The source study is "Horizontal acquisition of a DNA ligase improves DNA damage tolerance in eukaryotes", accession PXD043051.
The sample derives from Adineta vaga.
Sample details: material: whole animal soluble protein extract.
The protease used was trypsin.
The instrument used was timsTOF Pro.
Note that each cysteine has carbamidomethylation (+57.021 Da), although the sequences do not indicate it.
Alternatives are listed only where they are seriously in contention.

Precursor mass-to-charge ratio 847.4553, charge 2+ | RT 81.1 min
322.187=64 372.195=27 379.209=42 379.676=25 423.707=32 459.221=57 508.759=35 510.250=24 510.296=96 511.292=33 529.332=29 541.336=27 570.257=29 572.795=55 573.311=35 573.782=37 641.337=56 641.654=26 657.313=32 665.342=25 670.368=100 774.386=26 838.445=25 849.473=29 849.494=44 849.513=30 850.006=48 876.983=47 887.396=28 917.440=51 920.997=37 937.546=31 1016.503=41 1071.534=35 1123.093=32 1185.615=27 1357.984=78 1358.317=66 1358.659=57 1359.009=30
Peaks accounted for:
y4 510.296
b3 322.187
b4 379.209
b5 510.250
b6 657.313
b8 887.396
b10 1071.534
b14++ 774.386
precursor-H2O++ 838.445
Candidate: AHIGMFTELAILYSK
Confidence in the match: 98%
Mods: none
Calculated monoisotopic mass: 1692.8909 Da
Mass error: +3.0 ppm
Bonds covered: 8 of 14
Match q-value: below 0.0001